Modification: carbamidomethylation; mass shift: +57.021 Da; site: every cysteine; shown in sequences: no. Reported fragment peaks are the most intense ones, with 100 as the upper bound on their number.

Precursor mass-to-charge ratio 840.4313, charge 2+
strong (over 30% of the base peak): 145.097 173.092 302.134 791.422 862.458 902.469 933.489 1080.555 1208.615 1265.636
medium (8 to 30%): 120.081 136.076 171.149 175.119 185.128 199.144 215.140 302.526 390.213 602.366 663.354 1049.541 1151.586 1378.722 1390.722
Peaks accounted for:
mz,ion
175.119,y1 +R
663.354,y5
791.422,y6 +Q
862.458,y7 +A
933.489,y8 +A
1080.555,y9 +F
1151.586,y10 +A
1208.615,y11 +G
1265.636,y12 +G
1378.722,y13 +L
173.092,b2 +TA
302.134,b3 +E
145.097,a2
120.081,imm. F
Rank 1: TAELGGAFAAQFNQVR [high]
Modifications: none
Elemental formula: C74H114N22O23
Theoretical neutral mass: 1678.8427 Da
Mass error: +3.2 ppm
Share of listed intensity explained: 78%
Backbone bonds with an ion: 11 of 15

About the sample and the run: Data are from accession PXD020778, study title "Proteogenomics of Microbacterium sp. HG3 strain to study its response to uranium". Species: Microbacterium sp. Sample details: strain: HG3. The proteins underwent trypsin digestion. Acquisition was done on Q Exactive HF.